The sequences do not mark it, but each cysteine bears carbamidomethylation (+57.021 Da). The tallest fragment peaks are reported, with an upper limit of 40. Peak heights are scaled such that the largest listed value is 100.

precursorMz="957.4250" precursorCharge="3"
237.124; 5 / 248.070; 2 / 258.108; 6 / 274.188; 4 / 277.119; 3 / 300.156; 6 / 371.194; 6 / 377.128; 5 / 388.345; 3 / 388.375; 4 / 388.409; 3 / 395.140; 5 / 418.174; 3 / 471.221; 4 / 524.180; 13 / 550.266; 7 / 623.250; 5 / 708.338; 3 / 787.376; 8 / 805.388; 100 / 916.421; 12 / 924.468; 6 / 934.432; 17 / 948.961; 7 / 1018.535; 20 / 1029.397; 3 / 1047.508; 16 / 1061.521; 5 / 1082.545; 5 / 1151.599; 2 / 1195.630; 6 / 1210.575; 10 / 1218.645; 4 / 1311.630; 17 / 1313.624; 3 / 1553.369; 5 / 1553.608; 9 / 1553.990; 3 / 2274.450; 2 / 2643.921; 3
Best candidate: CSFEVGAYDLGM(+15.99)NVTYLEPGTSQMGK - 90%
PTMs: oxidation on M12
Elemental formula: C123H188N30O43S3
Share of listed intensity explained: 67%
Cleavages seen: 12 of 25
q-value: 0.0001
Protein match: Ornithine carbamoyltransferase (argI, A0A0B7GUI7)
Neutral mass: 2869.253 Da
What each peak is: [(550.266, "y5"), (708.338, "y7"), (805.388, "y8"), (934.432, "y9"), (1047.508, "y10"), (1210.575, "y11"), (1311.630, "y12"), (248.070, "b2"), (395.140, "b3"), (524.180, "b4"), (623.250, "b5"), (1029.397, "b9"), (787.376, "y8-H2O"), (916.421, "y9-H2O"), (377.128, "b3-H2O"), (277.119, "int(FE)"), (418.174, "int(GM(+15.99)NV)"), (471.221, "int(PGTSQ)")]

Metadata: Sample details: organism: Treponema phagedenis; material: cell pellet. Proteins were cut into peptides with trypsin. These spectra were measured on Q Exactive.